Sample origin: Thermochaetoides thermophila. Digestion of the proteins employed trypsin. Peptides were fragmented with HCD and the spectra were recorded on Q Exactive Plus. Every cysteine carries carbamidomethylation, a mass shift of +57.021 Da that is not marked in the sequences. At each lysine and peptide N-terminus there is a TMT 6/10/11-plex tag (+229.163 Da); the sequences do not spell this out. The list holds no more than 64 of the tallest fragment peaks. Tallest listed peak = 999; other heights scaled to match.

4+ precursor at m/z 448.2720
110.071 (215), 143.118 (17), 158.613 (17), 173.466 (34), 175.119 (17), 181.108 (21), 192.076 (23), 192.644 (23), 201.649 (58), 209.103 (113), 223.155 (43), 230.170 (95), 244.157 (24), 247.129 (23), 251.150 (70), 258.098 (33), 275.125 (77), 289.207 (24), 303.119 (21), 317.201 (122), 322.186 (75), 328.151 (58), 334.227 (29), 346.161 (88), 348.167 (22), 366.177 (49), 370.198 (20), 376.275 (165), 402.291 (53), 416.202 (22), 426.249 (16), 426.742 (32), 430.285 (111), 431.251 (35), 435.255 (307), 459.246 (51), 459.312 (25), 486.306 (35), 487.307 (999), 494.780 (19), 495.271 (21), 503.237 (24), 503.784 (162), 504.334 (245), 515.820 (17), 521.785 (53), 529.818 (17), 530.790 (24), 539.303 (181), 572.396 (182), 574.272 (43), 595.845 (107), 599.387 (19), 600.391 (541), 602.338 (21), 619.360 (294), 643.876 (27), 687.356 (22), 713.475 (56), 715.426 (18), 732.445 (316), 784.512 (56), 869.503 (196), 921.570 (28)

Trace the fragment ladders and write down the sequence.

With a charge of 4+, the precursor at m/z 448.2720 amounts to 1789.059 Da as a neutral molecule.

y ions in order from the C-terminus, measured from water plus a proton (19.018):
y1 376.275: +357.257 = K(+229.16)
y2 504.334: +128.059 = Q
y3 619.360: +115.026 = D
y4 732.445: +113.085 = L/I
y5 869.503: +137.058 = H
From the final y ion to the whole peptide (MH+): 920.56 = an unassigned stretch

b fragments, read from the N-terminus, starting with one proton (1.007):
b1 317.201: +316.194 = S with the terminal +229.16
b2 430.285: +113.084 = L/I
b3 487.307: +57.022 = G
b4 600.391: +113.084 = L/I
b5 713.475: +113.084 = L/I
b6 784.512: +71.037 = A
b7 921.570: +137.058 = H

Spectrum assigned to SIGLIAHHLDQK (calc. 1789.062 Da). Caveat: nothing in these steps tells L from I.

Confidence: 0.99
Annotated peaks:
immonium H	110.07
int AH-CO	181.11
int AH	209.10
int HL-CO	223.16
whole tag	230.17
y2-NH3 2+	244.16
int HH-CO	247.13
int HL	251.15
int HH	275.13
a1	289.21
b1	317.20
int IAH	322.19
int AHH	346.16
int HLD	366.18
y1	376.28
a2	402.29
y5-H2O 2+	426.25
y5-NH3 2+	426.74
b2	430.29
y5 2+	435.26
int IAHH	459.25
a3	459.31
b3	487.31
y6-H2O 2+	494.78
y6-NH3 2+	495.27
int HHLD	503.24
y6 2+	503.78
y2	504.33
b8 2+	529.82
y7-NH3 2+	530.79
y7 2+	539.30
a4	572.40
y8 2+	595.85
b4	600.39
y3-NH3	602.34
y3	619.36
b10 2+	643.88
b5	713.48
y4	732.45
b6	784.51
y5	869.50
b7	921.57